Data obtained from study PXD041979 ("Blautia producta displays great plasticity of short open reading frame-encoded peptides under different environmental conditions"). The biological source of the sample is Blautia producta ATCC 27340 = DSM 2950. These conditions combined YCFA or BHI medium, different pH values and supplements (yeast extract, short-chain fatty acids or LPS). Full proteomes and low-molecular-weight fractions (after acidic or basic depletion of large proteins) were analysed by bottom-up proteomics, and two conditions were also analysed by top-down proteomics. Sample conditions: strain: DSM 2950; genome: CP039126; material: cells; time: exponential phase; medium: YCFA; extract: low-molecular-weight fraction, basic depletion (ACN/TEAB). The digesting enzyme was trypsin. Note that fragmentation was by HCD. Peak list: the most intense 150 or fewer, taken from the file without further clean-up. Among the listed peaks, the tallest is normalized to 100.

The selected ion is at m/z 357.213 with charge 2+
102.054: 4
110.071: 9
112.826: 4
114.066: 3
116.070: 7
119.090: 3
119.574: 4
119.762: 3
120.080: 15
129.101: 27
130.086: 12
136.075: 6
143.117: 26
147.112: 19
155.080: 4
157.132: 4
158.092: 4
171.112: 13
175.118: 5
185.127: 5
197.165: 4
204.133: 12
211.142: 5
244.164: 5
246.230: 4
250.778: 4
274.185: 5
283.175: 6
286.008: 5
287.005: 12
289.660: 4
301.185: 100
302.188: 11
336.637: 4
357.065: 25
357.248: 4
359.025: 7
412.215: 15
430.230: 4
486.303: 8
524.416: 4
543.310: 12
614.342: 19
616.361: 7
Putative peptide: VALEPGK
Probability: 0.99
Calculated mass: 712.4119 Da | Share of listed intensity explained: 64% | Protein's organism: Blautia producta | Measured neutral mass: 712.411 Da
Assigned peaks: 147.112 = y1+, 204.133 = y2+, 301.185 = y3+, 430.230 = y4+, 543.310 = y5+, 614.342 = y6+, 171.112 = b2+, 129.101 = y1-H2O+, 130.086 = y1-NH3+, 283.175 = y3-H2O+, 412.215 = y4-H2O+, 143.117 = a2+, 155.080 = internal PG, 157.132 = internal AL-CO, 185.127 = internal AL, 102.054 = imm E, 302.188 = y3+ isotope